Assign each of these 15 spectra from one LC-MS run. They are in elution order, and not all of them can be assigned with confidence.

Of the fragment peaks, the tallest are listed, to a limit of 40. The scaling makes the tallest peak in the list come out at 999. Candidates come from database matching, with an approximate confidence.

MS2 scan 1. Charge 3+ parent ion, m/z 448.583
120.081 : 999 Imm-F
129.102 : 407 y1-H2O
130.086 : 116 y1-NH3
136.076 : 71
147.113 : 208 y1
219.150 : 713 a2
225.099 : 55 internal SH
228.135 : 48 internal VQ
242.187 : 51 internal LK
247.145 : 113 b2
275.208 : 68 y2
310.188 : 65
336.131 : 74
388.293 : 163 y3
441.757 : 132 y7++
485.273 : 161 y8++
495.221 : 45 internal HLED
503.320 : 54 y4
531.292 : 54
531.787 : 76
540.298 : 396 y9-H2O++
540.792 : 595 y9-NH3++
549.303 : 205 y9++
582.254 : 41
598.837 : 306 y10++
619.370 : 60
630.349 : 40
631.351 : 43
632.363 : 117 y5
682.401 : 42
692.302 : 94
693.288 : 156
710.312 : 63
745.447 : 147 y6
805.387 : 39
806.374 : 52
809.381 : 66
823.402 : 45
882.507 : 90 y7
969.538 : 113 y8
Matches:
1. FVQSHLEDLKK | confident, 99%
Molecular formula: C61H98N16O18
Backbone bonds with an ion: 10 of 10
Order not shown by the fragments: none

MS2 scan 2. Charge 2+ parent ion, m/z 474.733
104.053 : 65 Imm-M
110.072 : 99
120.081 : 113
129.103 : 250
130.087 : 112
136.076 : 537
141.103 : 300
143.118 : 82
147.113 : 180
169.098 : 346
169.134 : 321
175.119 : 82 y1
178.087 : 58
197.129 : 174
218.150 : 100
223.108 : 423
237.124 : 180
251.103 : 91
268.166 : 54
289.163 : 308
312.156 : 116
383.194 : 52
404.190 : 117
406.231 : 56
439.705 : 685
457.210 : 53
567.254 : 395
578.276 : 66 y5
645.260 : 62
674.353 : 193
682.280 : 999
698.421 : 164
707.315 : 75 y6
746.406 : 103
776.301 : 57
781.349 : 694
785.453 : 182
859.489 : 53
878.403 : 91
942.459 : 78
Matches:
1. AGLENMASR | fairly confident, 90%
Molecular formula: C37H65N13O14S
Backbone bonds with an ion: 3 of 8
Protein match: Interleukin-1 receptor accessory protein (Il1rap, A0A8C2MDL4)
Order not shown by the fragments: A1-L3, N5-S8

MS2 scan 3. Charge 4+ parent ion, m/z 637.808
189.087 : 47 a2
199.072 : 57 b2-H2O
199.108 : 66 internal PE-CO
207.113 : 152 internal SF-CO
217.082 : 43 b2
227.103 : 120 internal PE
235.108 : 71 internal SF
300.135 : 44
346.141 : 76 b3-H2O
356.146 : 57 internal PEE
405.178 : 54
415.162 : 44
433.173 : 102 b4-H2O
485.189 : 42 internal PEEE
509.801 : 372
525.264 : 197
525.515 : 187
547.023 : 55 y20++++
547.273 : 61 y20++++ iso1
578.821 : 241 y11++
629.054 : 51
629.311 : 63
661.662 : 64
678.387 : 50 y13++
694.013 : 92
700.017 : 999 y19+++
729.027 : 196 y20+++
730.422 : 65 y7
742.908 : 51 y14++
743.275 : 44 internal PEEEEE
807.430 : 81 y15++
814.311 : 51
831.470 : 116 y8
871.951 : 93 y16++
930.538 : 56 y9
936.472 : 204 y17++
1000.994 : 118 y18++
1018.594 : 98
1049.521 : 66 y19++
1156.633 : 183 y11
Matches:
1. ESFSPEEEEEAKPEVTSVRPGSK | confident, 99%
Molecular formula: C108H170N28O43
Backbone bonds with an ion: 13 of 22
Order not shown by the fragments: E1-S2, A11-K12, P13-E14, S17-K23

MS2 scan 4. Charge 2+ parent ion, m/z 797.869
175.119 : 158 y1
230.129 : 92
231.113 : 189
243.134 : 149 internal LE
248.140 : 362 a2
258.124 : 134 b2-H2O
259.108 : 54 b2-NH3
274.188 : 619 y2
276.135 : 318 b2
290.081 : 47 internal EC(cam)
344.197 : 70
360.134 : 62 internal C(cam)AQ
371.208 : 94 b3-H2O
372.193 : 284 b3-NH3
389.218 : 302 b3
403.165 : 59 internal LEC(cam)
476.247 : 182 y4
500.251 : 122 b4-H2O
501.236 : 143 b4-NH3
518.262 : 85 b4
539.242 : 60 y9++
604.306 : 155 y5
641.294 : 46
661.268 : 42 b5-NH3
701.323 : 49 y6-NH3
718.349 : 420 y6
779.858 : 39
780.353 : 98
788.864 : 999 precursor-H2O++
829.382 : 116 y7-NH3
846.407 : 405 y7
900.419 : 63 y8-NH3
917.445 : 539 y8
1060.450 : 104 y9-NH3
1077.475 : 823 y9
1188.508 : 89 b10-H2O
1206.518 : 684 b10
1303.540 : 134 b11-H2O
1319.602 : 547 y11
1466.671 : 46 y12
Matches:
1. QFLEC(cam)AQNQSDVR | confident, 99%
Molecular formula: C65H103N21O24S
Backbone bonds with an ion: 12 of 12
Protein match: Coiled-coil-helix-coiled-coil-helix domain-containing protein 2 (LOC100754041, G3I2L7)
Order not shown by the fragments: none

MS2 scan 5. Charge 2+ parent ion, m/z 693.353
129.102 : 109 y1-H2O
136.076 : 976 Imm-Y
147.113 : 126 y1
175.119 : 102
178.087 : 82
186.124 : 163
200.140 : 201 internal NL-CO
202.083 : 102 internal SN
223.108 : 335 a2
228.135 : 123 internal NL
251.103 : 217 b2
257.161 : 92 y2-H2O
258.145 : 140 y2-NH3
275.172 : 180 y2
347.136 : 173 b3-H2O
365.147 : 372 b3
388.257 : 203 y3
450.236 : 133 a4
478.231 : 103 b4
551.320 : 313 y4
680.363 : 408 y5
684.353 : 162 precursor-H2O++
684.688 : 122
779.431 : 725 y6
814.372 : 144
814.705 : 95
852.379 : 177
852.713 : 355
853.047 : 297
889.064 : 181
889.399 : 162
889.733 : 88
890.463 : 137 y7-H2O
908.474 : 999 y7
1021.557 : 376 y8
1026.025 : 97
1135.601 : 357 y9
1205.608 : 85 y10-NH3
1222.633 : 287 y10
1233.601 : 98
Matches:
1. YSNLEVEYLQK | confident, 99%
Molecular formula: C63H96N14O21
Backbone bonds with an ion: 10 of 10
Order not shown by the fragments: none

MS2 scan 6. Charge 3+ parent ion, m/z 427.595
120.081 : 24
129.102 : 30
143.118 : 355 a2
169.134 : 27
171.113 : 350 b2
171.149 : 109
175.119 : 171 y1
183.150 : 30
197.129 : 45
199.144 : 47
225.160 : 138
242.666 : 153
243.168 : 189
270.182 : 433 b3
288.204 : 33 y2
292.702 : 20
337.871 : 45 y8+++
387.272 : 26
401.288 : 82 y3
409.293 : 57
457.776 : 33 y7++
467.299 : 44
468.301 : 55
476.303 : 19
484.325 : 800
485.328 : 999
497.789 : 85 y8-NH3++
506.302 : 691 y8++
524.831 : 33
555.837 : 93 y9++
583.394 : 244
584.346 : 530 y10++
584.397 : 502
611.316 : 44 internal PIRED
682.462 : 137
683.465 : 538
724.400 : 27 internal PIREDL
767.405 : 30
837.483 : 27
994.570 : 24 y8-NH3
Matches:
1. LGVPIREDLLR | confident, 99%
Molecular formula: C57H101N17O16
Backbone bonds with an ion: 7 of 10
Protein match: Na(+)/H(+) exchange regulatory cofactor NHE-RF (Slc9a3r1, G3GTH2)
Order not shown by the fragments: I5-D8

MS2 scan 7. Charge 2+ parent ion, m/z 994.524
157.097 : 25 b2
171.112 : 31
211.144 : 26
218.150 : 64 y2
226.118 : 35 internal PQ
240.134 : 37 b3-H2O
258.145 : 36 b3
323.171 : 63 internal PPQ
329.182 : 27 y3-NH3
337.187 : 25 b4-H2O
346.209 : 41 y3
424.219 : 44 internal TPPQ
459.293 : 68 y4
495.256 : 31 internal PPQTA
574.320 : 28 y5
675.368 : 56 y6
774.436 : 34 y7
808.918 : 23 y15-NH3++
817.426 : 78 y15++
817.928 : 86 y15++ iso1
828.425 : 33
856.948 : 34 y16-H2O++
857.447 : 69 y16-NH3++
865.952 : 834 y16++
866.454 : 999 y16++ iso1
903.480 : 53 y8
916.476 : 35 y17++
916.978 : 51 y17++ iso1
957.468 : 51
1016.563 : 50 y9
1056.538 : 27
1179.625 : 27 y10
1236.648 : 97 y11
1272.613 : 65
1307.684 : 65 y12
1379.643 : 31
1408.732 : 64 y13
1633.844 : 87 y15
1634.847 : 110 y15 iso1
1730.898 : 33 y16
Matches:
1. GVTPPQTAGYIEVTDLQAK | confident, 99%
Molecular formula: C88H142N22O30
Backbone bonds with an ion: 15 of 18
Order not shown by the fragments: G1-V2, P5-Q6, A18-K19

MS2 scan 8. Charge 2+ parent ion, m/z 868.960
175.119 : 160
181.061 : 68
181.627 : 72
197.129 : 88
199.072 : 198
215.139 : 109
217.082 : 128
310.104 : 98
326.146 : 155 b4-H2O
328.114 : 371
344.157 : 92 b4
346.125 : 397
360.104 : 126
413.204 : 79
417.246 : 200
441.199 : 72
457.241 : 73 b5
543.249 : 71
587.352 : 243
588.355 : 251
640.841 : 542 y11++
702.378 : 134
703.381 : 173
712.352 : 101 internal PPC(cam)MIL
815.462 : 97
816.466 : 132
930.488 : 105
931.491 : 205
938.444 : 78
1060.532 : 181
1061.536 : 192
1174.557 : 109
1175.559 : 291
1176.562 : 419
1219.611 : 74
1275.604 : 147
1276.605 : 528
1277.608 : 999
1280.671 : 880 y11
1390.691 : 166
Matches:
1. GQSAIPPC(cam)MILPEPVK | tentative, 60%
Probably mixed in: ESEITDEDIDGILER (2+, m/z 867.41): 175.12: y1; 217.08: b2; 346.13: b3; 417.25: y3; 587.35: y5; 702.38: y6; 815.46: y7; 930.49: y8; 1174.56: y10; 1275.60: y11

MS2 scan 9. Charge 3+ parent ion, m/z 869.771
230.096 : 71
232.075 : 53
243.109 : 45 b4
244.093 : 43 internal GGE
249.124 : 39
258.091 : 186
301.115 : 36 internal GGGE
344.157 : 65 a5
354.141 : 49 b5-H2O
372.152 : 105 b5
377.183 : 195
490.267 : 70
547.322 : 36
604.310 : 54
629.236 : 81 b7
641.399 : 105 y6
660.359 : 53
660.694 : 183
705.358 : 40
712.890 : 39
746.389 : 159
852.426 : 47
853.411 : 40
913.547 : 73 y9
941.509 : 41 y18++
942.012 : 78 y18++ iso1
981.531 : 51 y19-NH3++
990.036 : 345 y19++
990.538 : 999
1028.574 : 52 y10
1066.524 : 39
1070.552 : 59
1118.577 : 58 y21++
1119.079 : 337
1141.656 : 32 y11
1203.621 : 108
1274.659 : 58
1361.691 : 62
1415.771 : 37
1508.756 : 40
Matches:
1. AGGGEPC(cam)PPEAAVC(cam)LLDGSKPLNLGK | fairly confident, 90%
Molecular formula: C111H183N31O37S2
Backbone bonds with an ion: 8 of 25
Order not shown by the fragments: A1-G4, P6-C7, P9-L15, G18-K20, P21-K26

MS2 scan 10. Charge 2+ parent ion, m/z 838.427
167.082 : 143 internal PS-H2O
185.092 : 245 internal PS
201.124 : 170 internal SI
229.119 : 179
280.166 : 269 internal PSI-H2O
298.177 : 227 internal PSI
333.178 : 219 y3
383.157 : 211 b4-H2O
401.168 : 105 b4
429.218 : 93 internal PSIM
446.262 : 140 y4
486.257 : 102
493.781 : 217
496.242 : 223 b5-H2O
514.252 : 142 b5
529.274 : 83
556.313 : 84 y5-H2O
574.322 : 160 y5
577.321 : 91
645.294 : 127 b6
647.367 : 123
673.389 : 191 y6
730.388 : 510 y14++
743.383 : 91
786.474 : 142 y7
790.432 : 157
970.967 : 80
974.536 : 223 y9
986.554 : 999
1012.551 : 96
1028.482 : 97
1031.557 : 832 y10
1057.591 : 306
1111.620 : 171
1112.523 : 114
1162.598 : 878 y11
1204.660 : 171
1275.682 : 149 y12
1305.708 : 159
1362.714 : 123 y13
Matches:
1. TDPSIMGGMIVQIGEK | confident, 99%
Molecular formula: C71H122N18O24S2
Backbone bonds with an ion: 11 of 15
Order not shown by the fragments: T1-D2, G8-M9, G14-K16
Probably mixed in: VETGVLKPGMVVTFAPVNVTTEVK (3+, m/z 839.14): 229.12: b2; 486.26: b5; 577.32: y5; 790.43: y7; 986.55: y9; 1012.55: b10; 1057.59: y10; 1111.62: b11; 1204.66: y11; 1305.71: y12

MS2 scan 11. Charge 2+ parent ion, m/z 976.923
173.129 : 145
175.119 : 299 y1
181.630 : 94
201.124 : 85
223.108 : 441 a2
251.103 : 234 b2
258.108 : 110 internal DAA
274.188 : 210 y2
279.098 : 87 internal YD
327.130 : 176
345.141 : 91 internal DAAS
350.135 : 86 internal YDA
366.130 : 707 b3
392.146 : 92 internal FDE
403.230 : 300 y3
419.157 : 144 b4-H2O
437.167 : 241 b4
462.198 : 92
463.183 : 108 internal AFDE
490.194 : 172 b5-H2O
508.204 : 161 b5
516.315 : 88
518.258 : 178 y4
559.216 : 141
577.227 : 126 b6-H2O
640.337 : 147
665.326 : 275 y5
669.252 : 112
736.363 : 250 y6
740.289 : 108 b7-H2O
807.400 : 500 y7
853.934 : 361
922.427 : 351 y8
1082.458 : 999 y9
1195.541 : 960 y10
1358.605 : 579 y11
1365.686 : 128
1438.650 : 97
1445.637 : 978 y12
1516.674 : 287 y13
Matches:
1. SYDAASYLC(cam)DAAFDEVR | confident, 99%
Molecular formula: C84H121N21O31S
Backbone bonds with an ion: 15 of 16
Order not shown by the fragments: S1-Y2

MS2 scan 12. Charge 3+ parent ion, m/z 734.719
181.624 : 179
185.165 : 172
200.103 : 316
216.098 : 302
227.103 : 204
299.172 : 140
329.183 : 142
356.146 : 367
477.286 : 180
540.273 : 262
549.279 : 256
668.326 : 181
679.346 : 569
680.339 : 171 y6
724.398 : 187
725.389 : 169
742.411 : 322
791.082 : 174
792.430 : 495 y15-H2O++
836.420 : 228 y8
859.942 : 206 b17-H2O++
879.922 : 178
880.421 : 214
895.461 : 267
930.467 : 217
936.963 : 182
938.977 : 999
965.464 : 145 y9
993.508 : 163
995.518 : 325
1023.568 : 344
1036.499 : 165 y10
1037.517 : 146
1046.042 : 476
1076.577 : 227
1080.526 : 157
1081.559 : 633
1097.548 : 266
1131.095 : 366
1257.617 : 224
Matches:
1. GQTEGKIPELLAEGVVDSMTK | tentative, 60%
Probably mixed in: QSKPVTTPEEIAQVATISANGDKDIGNIISDAMKK (5+, m/z 734.79): 216.10: b2; 477.29: y4; 679.35: y6; 742.41: b7; 1076.58: y10; 1097.55: b10

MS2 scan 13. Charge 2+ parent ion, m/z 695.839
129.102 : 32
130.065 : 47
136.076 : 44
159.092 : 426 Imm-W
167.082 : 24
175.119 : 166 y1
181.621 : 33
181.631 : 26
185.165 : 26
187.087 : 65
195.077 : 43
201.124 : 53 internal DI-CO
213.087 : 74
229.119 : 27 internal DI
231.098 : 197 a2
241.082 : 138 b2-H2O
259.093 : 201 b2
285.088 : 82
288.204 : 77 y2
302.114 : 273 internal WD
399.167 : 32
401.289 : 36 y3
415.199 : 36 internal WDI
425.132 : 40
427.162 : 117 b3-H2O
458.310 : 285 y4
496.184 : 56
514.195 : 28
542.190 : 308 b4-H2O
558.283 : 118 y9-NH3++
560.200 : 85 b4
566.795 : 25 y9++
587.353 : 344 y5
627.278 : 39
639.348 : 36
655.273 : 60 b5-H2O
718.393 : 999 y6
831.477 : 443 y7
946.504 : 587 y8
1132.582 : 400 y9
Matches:
1. EEWDIMEGLIR | confident, 99%
Molecular formula: C61H95N15O20S
Backbone bonds with an ion: 9 of 10
Order not shown by the fragments: none

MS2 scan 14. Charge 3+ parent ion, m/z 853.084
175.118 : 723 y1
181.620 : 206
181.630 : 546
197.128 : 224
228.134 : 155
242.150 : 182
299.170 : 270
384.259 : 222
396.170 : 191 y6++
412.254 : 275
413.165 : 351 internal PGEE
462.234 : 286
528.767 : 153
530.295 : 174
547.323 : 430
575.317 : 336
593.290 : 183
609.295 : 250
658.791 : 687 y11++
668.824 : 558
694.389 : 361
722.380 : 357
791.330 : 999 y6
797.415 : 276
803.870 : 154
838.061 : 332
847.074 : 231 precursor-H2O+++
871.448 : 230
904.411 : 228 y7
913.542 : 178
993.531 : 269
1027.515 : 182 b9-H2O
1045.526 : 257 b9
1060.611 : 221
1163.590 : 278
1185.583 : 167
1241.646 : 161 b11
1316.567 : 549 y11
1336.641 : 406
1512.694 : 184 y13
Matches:
1. TFPPDLNFLPVPGEELPEEC(cam)TR | tentative, 60%

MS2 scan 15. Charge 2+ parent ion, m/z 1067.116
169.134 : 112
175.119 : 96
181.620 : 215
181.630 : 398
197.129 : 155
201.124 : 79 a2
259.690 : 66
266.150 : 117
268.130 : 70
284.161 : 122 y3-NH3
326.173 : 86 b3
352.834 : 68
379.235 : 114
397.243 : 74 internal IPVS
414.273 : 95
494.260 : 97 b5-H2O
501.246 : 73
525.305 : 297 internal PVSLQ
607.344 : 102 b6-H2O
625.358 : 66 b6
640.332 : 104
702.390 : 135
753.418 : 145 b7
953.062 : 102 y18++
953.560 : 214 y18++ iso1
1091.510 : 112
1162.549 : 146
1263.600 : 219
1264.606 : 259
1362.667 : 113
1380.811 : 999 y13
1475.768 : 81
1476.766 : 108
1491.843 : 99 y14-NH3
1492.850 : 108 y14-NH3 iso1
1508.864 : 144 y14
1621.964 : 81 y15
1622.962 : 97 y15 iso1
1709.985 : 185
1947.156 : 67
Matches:
1. DIPVSLQPVLDTLLQLSGPK | fairly confident, 90%
Molecular formula: C97H165N23O30
Backbone bonds with an ion: 5 of 19
Protein match: WD repeat-containing protein 81 (Wdr81, A0A9J7GD94)
Order not shown by the fragments: D1-I2, V4-S5, P8-K20

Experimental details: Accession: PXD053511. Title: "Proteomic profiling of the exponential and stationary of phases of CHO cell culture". Sample species: Cricetulus griseus. The sample: strain: CHO-K1GS (non-antibody producing); material: cell pellet; medium: CD FortiCHO with 4 mM L-glutamine; treatment: cycloheximide before harvest; dose: 100 µg/ml for 5 min; time: 96 h (exponential phase). Digestion was done with trypsin. Which instrument and fragmentation? Orbitrap Eclipse and HCD.